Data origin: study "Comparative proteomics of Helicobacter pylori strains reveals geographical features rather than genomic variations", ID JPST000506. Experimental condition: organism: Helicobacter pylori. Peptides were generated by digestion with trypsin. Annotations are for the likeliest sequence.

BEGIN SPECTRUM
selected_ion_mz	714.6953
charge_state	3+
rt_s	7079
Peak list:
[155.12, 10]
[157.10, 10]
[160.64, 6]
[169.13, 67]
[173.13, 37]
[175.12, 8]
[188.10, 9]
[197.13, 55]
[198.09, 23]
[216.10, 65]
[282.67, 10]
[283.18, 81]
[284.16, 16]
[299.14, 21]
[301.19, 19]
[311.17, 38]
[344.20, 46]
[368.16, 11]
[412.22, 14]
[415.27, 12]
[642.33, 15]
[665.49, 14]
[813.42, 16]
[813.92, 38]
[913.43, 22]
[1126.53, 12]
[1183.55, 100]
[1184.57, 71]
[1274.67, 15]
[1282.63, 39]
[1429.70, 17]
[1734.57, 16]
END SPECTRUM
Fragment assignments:
mz,ion
175.12,y1
913.43,y8
1126.53,y11
1183.55,y12
1282.63,y13
1429.70,y14
813.42,y16²⁺
216.10,b3
198.09,b3-H2O
311.17,b4-H2O
412.22,b5-H2O
188.10,a3
284.16,internal SPV
344.20,internal PVF
Top candidate: AGSITSPVFVGGGVSH[Carbamidomethyl]GATNNR
P(correct): 0.35
Other possibilities: none in contention
Precursor neutral mass: 2141.064 Da